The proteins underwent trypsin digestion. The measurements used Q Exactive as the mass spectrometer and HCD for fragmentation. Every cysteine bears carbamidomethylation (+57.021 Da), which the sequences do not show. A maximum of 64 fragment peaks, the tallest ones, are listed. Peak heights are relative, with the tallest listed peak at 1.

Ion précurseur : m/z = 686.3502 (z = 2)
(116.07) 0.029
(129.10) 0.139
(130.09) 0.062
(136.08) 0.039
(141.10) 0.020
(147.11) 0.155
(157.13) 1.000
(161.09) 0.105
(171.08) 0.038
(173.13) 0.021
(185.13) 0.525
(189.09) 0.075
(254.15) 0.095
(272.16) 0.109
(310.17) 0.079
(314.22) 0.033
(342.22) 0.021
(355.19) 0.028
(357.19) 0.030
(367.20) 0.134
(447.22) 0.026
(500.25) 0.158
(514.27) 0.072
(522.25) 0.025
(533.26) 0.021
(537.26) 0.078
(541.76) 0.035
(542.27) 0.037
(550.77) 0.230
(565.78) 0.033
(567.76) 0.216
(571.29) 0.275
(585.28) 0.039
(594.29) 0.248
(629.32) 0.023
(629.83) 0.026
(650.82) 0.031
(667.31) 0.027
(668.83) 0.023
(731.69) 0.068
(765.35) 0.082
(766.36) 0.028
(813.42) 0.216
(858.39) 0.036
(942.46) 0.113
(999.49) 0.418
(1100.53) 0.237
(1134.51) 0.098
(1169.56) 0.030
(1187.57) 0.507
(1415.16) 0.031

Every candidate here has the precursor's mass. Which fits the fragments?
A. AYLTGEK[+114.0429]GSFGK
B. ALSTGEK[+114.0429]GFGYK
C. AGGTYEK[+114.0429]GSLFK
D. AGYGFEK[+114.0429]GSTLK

Which one? B, ALSTGEK[+114.0429]GFGYK.

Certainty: high
Peak assignments:
mz,ion
129.10,y1-H2O
130.09,y1-NH3
136.08,imm Y
147.11,y1
157.13,a2
161.09,int. ST-CO
171.08,int. ST-H2O
185.13,b2
189.09,int. ST
254.15,b3-H2O
272.16,b3
310.17,y2
355.19,b4-H2O
367.20,y3
500.25,y8^2
514.27,y4
541.76,y9-H2O^2
542.27,y9-H2O^2 13C
550.77,y9^2
571.29,y5
585.28,y10-H2O^2
594.29,y10^2
650.82,y11^2
813.42,y6
942.46,y7
999.49,y8
1100.53,y9
1169.56,y10-H2O
1187.57,y10